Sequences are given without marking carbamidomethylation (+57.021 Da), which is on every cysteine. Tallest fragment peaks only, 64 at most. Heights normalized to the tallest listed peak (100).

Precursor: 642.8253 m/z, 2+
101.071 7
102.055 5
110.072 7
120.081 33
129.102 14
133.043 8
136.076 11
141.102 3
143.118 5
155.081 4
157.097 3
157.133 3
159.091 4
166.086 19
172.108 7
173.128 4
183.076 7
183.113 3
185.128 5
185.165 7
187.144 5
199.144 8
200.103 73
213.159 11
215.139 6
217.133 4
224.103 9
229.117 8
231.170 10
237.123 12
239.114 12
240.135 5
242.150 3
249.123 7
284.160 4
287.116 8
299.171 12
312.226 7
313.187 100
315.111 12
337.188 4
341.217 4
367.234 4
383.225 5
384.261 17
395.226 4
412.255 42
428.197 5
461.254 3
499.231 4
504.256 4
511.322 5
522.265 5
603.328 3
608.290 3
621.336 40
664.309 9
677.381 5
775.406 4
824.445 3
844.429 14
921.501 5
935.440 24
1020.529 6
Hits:
1. THPSVVPGCIAF [0.99]
PTMs: only the fixed ones
Calculated mass: 1283.6332 Da
Matched intensity: 30%
Backbone bonds with an ion: 7 of 11
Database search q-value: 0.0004
Species: Mus musculus
Precursor neutral mass: 1283.636 Da
Cleavage: one end was not made by the enzyme
Order taken from the database: T1-H2, P3-V5, P7-G8
Peak identities: 166.086 y1 | 237.123 y2 | 664.309 y6 | 239.114 b2 | 522.265 b5 | 621.336 b6 | 775.406 b8 | 935.440 b9 | 504.256 b5-H2O | 603.328 b6-H2O | 284.160 internal-PSV | 315.111 internal-PGC | 383.225 internal-PSVV | 428.197 internal-PGCI | 499.231 internal-PGCIA | 110.072 imm(H) | 120.081 imm(F) | 133.043 imm(C(cam))

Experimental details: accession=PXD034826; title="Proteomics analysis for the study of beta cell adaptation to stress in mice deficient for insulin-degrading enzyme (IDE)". Species of origin: Mus musculus. Conditions of this sample: strain: NOD; material: pancreatic islets. The protein sample was treated with trypsin for digestion. The mass spectrometer used for acquisition was timsTOF. Fragments with a clear isotope pattern were recalculated as singly charged ions.